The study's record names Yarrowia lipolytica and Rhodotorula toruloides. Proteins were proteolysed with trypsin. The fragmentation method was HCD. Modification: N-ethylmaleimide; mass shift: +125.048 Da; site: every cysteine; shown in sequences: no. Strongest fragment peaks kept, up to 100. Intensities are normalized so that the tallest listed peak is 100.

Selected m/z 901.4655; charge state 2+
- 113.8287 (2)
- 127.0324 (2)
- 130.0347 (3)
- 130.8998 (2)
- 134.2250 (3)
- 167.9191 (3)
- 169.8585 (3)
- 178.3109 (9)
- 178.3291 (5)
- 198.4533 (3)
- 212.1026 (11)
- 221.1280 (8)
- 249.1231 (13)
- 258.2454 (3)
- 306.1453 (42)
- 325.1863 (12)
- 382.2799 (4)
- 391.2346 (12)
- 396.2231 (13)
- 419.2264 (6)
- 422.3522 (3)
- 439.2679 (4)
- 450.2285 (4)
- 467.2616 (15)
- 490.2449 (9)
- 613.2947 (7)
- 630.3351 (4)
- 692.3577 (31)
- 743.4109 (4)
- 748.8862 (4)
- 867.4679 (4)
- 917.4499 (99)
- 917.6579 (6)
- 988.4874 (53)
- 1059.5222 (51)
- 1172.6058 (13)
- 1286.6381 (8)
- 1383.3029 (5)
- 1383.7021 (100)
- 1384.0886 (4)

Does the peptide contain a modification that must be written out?
Nope.

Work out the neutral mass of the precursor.
1800.916 Da, where the mass equals 2 times (m/z − 1.00728).

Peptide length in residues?
Number of residues: 18.

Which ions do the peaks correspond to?
490.2449,y4
917.4499,y9
988.4874,y10
1059.5222,y11
1172.6058,y12
1286.6381,y13
1383.7021,y14
692.3577,y14++
748.8862,y15++
249.1231,b2
306.1453,b3
419.2264,b4
743.4109,b7
450.2285,y9-H2O++
613.2947,b6-NH3
867.4679,b9-H2O
221.1280,a2
391.2346,a4
212.1026,internal PN
325.1863,internal LPN
396.2231,internal PNLA
467.2616,internal PNLAA

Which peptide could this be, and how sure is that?
TFGLPNLAAPATSAPMSR
ID confidence: 99%